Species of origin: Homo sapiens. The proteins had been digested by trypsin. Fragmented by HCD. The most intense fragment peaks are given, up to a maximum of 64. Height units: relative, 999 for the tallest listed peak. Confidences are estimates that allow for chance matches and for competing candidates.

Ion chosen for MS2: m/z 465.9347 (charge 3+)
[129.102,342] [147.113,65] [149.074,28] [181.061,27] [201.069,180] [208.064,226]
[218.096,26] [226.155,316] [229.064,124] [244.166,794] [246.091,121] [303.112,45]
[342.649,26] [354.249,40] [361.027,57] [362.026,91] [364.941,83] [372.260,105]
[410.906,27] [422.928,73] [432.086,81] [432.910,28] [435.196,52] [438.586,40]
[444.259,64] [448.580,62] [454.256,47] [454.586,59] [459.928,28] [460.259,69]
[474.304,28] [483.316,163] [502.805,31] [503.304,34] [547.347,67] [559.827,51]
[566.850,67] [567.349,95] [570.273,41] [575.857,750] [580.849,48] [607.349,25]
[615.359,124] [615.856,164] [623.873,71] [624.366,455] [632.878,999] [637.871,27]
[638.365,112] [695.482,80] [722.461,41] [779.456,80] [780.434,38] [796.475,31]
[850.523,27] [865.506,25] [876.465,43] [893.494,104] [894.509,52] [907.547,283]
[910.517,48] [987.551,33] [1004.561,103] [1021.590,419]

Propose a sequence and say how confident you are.
MNGQNRPLIKPK
ID confidence: almost certain
Competing matches: none

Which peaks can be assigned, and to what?
129.102  y1-H2O
147.113  y1
218.096  a2
226.155  y2-H2O
229.064  b2-NH3
244.166  y2
246.091  b2
303.112  b3
342.649  b6-NH3++
354.249  y3-H2O
372.260  y3
459.928  p-H2O+++
460.259  p-NH3+++
483.316  y8++
547.347  y9++
567.349  y10-NH3++
575.857  y10++
624.366  y11-NH3++
632.878  y11++
695.482  y6

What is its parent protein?
Endothelial transcription factor GATA-2 (GATA2, P23769), residues 325 to 336; it is shared, with other genes numbering 1.

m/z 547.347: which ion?
m/z 547.347 = y9++; the last 9 residues (QNRPLIKPK), charge 2+.

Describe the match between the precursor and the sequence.
We calculate m/z 465.9345, so the error is +0.5 ppm.

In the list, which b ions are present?
b2 and b3.